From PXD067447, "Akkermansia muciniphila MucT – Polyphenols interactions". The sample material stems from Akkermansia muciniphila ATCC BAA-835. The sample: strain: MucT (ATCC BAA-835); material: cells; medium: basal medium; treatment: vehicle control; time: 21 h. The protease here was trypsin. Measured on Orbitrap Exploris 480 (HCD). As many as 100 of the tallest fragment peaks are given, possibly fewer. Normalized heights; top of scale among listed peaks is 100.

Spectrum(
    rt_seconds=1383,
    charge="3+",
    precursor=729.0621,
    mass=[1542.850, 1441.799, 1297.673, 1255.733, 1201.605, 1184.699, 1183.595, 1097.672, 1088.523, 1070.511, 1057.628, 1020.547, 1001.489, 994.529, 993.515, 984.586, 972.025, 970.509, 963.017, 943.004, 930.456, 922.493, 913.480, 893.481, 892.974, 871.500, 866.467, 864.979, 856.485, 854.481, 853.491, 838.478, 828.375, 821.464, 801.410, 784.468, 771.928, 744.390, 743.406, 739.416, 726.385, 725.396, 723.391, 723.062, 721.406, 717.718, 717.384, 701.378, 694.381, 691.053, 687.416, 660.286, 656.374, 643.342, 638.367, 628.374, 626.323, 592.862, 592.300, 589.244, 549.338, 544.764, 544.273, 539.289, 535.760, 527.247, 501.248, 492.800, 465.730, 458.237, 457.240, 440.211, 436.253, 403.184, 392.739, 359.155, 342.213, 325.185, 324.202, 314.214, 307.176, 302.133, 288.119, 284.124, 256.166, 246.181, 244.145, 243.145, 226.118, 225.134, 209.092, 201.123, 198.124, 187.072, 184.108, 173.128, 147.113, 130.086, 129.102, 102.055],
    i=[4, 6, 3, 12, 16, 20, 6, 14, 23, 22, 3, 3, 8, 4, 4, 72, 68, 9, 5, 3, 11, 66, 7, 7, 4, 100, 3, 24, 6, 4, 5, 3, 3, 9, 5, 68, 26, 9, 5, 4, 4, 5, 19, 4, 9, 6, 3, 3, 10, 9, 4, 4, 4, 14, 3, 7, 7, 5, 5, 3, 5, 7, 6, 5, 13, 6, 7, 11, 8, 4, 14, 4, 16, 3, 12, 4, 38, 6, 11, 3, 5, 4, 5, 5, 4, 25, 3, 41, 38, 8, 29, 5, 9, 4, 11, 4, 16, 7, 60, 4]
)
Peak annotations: y1+ 147.11, y2+ 246.18, y6+ 687.42, y7+ 784.47, y7++ 392.74, y8+ 871.50, y8++ 436.25, y9+ 984.59, y9++ 492.80, y10+ 1097.67, y10++ 549.34, y11+ 1184.70, y12+ 1255.73, y12++ 628.37, y14+ 1441.80, y14++ 721.41, y15+ 1542.85, y15++ 771.93, y16++ 821.46, y17++ 864.98, y18++ 922.49, y19++ 972.03, y20+++ 691.05, b2+ 243.15, b3+ 342.21, b4+ 457.24, b5+ 544.27, b6+ 643.34, b7+ 744.39, b8+ 801.41, b9+ 930.46, b9++ 465.73, b10+ 1001.49, b10++ 501.25, b11+ 1088.52, b11++ 544.76, b12+ 1201.61, b19++ 970.51, y1-H2O+ 129.10, y1-NH3+ 130.09, y8-H2O+ 853.49, y8-NH3+ 854.48, y18-H2O++ 913.48, y19-H2O++ 963.02, b2-H2O+ 225.13, b2-NH3+ 226.12, b3-H2O+ 324.20, b3-NH3+ 325.19, b4-NH3+ 440.21, b5-NH3+ 527.25, b7-H2O+ 726.39, b11-H2O+ 1070.51, b11-H2O++ 535.76, b12-H2O+ 1183.60, b12-H2O++ 592.30, b13-NH3+ 1297.67, precursor-H2O+++ 723.06, precursor-NH3+++ 723.39, int(VT-CO) 173.13, int(GE) 187.07, int(VT) 201.12, int(VDS-H2O) 284.12, int(TGE) 288.12, int(VDS) 302.13, int(TGEA) 359.16, int(DSVT) 403.18, int(PGRVEV) 638.37, immonium E 102.06
Peptide: NKVDSVTGEASIISPGRVEVK, probability 90%
Molecular formula: C93H161N27O33; Mass error: -4.8 ppm; Share of listed intensity explained: 86%; Bond coverage: 17 of 20